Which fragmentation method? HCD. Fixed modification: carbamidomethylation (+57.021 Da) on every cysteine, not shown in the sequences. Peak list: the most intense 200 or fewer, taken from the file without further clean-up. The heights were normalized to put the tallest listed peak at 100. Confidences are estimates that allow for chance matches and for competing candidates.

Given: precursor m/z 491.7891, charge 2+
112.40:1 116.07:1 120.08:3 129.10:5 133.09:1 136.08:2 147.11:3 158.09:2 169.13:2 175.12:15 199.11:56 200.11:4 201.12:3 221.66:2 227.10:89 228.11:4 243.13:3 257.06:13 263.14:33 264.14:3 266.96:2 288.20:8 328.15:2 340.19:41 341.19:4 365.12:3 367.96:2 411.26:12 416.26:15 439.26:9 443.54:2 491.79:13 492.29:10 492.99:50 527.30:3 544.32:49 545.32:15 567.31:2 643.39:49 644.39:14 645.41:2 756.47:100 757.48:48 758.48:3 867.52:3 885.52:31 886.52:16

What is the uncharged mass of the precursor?
The value is 981.564 Da, the product of (m/z − 1.00728) and 2.

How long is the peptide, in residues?
Length: 8 residues.

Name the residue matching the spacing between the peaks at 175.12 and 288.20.
The match is leucine or isoleucine (L/I): gap 113.08, residue mass 113.08.

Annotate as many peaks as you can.
158.09 is y1-NH3+, 175.12 is y1+, 199.11 is a2+, 200.11 is a2+ iso1, 227.10 is b2+, 228.11 is b2+ iso1, 243.13 is int EL, 288.20 is y2+, 340.19 is b3+, 341.19 is b3+ iso1, 411.26 is a4+, 416.26 is y3+, 439.26 is b4+, 491.79 is prec++, 492.29 is prec++ iso1, 544.32 is y4+, 545.32 is y4+ iso1, 567.31 is b5+, 643.39 is y5+, 644.39 is y5+ iso1, 756.47 is y6+, 757.48 is y6+ iso1, 758.48 is y6+ iso2, 885.52 is y7+, 886.52 is y7+ iso1

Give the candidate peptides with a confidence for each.
PELVQQLR, probability 0.99